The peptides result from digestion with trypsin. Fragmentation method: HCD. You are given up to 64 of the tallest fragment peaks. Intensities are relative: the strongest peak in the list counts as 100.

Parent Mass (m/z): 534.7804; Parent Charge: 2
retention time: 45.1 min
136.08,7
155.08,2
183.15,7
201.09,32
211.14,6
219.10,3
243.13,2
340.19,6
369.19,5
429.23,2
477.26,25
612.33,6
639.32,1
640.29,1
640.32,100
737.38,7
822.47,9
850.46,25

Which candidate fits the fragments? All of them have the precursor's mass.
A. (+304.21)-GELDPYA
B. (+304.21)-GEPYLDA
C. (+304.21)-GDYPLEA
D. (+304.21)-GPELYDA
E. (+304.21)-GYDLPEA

C, (+304.21)-GDYPLEA. Matches (b and y ions) = 0 for A, 0 for B, 6 for C, 0 for D and 4 for E.

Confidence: probable
Ions assigned:
640.32 b3+
201.09 y2-H2O+
477.26 b2+
850.46 b5+
822.47 a5+
136.08 imm Y
183.15 int PL-CO
737.38 b4+
612.33 a3+
211.14 int PL
340.19 int PLE
219.10 y2+
429.23 y4+
243.13 int LE